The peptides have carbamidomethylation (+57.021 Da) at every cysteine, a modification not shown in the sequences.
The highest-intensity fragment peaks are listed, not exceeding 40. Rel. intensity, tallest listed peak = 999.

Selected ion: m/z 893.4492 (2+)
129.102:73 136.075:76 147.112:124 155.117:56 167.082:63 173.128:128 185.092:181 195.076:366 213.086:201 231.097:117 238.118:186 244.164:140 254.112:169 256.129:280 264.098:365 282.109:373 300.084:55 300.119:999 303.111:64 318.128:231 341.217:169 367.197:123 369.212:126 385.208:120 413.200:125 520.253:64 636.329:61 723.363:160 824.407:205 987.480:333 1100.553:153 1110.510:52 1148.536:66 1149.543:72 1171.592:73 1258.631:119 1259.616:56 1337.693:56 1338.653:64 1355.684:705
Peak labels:
- y1-H2O, 129.102
- Y immonium, 136.075
- y1, 147.112
- internal PS-H2O, 167.082
- internal PS, 185.092
- b2-H2O, 213.086
- b2, 231.097
- internal PSA-H2O, 238.118
- internal PSA, 256.129
- b3-H2O, 300.119
- b3, 318.128
- internal IPSA, 369.212
- internal SIPS, 385.208
- b4-H2O, 413.200
- y5, 636.329
- y6, 723.363
- y7, 824.407
- y8, 987.480
- y9, 1100.553
- y10, 1171.592
- y11, 1258.631
- y11 M+1, 1259.616
- y12-H2O, 1337.693
- y12-NH3, 1338.653
- y12, 1355.684
Best hit: ETSIPSAIYTSNEFVK, almost certain, 99%
Modifications: none; Elemental formula: C80H124N18O28; Explained intensity: 68%; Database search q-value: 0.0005

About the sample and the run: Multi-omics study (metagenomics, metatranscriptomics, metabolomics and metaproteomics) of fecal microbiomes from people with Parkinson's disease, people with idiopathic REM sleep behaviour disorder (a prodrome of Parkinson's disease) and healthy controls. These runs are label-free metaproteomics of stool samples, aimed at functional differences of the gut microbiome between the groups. Conditions of this sample: organism: human gut metagenome; material: feces. The proteins had been digested by trypsin. Run on Q Exactive HF.